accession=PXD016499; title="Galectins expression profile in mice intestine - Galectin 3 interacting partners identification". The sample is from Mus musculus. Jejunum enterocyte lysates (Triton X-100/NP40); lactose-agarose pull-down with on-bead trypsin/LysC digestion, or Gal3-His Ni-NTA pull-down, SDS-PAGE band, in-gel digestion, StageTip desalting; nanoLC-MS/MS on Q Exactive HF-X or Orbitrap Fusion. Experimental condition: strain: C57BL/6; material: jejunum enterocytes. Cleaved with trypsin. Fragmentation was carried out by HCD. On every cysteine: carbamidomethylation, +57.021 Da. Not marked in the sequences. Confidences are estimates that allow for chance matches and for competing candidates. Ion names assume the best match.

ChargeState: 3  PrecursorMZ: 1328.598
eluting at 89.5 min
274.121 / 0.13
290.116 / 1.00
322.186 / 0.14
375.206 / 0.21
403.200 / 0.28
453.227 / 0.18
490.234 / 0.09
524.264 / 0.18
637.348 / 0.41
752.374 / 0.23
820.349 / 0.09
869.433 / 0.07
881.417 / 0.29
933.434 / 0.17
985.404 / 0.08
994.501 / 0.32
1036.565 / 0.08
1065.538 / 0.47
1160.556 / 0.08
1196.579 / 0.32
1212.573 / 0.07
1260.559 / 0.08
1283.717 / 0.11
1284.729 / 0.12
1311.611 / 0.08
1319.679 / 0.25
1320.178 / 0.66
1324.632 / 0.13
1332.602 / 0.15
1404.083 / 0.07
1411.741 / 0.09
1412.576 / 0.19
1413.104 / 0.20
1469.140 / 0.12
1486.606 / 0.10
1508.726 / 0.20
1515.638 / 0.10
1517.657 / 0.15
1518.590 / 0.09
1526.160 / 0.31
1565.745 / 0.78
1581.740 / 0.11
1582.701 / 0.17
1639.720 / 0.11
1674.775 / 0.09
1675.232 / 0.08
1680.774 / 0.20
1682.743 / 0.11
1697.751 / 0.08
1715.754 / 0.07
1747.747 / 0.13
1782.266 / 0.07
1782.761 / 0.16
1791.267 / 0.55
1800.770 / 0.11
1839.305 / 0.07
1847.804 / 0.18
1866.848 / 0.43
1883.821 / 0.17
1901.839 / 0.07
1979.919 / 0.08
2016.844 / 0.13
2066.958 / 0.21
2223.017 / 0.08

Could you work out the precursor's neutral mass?
Subtract 1.00728 from the m/z and multiply the result by 3: 3982.772 Da.

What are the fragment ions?
322.186 (y2); 453.227 (y3); 524.264 (y4); 637.348 (y5); 752.374 (y6); 881.417 (y7); 994.501 (y8); 1065.538 (y9); 1196.579 (y10); 1324.632 (y11); 1508.726 (y13); 1565.745 (y14); 1680.774 (y15); 1866.848 (y17); 1979.919 (y18); 2066.958 (y19); 2223.017 (y21); 1260.559 (y23^2); 1332.602 (y25^2); 1469.140 (y27^2); 1526.160 (y28^2); 1582.701 (y29^2); 1639.720 (y30^2); 1747.747 (y32^2); 1791.267 (y33^2); 1847.804 (y34^2); 290.116 (b3); 403.200 (b4); 490.234 (b5); 820.349 (b8); 933.434 (b9); 1160.556 (b11); 1404.083 (y26-NH3^2); 1517.657 (y28-NH3^2); 1782.266 (y33-H2O^2); 1782.761 (y33-NH3^2); 1839.305 (y34-NH3^2); 869.433 (b9-CH4SO); 1800.770 (b17-H2O); 375.206 (a4); 274.121 (int(LC))

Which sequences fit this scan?
M(+15.99)AAISESNINLCGSHCGVSIGEDGPSQMALEDLAMFR
Match confidence: confident

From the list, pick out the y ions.
y2, y3, y4, y5, y6, y7, y8, y9, y10, y11, y13, y14, y15, y17, y18, y19, y21, y23, y25, y27, y28, y29, y30, y32, y33 and y34.

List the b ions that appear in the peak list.
b3, b4, b5, b8, b9 and b11.

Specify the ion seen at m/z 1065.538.
m/z 1065.538 represents y9, namely the last 9 residues (ALEDLAMFR), charge 1+.

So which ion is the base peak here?
The peak at m/z 290.116 is b3: the first 3 residues (MAA), charge 1+.